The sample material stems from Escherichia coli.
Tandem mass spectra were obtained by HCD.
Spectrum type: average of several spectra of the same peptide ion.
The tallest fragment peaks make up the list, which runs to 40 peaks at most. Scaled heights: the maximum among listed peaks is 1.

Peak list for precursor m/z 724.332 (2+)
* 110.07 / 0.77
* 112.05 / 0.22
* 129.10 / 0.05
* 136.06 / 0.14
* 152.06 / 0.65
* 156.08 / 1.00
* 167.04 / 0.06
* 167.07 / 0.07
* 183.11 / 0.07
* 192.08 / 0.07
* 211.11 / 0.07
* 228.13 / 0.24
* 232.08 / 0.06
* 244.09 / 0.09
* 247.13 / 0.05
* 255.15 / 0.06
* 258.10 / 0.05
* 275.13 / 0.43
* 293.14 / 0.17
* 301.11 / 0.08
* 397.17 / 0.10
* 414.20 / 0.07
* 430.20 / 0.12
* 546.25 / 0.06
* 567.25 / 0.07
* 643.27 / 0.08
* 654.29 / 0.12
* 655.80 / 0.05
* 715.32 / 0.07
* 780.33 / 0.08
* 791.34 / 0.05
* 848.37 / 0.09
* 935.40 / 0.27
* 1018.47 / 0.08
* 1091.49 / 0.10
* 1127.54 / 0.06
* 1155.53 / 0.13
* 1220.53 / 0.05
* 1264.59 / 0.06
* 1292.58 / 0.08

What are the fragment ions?
ion	m/z
y1 +H	156.08
y2 +H	293.14
y3 +H	430.20
y4 +H	567.25
y5 +S	654.29
y6 +H	791.34
y7 +G	848.37
y8 +S	935.40
y10 +GV	1091.49
y10++	546.25
y11 +E	1220.53
b2 +LN	228.13
b4 +EG	414.20
b10	1018.47
b11 +H	1155.53
b12 +H	1292.58
y2-H2O	275.13
b2-NH3	211.11
b4-NH3	397.17
a11	1127.54
a12	1264.59
p-H2O++	715.32
internal-NE	244.09
internal-NEG	301.11
imm(H)	110.07

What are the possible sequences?
LNEGVSGHSHHHH, confident

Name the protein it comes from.
Zinc transporter ZitB (zitB, P75757), residues 301 to 313.